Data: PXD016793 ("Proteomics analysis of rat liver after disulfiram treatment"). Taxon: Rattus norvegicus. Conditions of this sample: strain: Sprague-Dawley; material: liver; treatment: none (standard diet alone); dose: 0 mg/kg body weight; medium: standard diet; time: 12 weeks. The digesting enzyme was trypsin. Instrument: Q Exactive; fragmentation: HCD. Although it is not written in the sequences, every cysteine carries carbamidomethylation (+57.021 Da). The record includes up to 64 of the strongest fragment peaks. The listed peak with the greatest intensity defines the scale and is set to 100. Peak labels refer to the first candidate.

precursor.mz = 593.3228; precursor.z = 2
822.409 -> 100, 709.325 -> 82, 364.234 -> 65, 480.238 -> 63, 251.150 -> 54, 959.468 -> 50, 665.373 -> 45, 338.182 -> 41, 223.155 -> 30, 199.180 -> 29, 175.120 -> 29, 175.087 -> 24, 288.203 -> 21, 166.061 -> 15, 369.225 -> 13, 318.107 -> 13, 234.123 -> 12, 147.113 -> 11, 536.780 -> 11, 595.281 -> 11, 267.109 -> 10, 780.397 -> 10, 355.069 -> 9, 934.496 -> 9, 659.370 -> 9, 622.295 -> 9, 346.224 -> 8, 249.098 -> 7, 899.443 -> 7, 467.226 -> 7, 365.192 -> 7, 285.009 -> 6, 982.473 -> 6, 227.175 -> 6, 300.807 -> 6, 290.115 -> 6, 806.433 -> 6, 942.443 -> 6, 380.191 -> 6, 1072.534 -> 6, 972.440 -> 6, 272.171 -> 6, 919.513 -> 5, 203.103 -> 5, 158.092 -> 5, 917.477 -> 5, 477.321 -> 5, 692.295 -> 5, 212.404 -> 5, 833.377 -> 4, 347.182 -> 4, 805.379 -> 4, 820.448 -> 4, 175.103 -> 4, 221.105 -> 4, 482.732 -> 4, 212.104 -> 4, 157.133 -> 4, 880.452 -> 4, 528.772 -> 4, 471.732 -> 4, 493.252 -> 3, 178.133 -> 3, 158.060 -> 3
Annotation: 175.120 = y1, 338.182 = y2, 467.226 = y3, 595.281 = y4, 709.325 = y5, 822.409 = y6, 959.468 = y7, 480.238 = y7^2, 536.780 = y8^2, 227.175 = b2, 364.234 = b3, 477.321 = b4, 158.092 = y1-17, 692.295 = y5-17, 805.379 = y6-17, 942.443 = y7-17, 346.224 = b3-18, 199.180 = a2, 223.155 = LH-28 internal, 251.150 = LH internal, 365.192 = HLN internal, 493.252 = HLNQ internal
Top candidate: LLHLNQEYR - 99%
Modifications: none
Molecular formula: C53H84N16O15
Calculated mass: 1184.6302 Da
Mass error: +0.7 ppm
Bonds covered: 8 of 8
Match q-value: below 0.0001
Species: Rattus norvegicus
Precursor neutral mass: 1184.631 Da
Residues the ladder does not order: none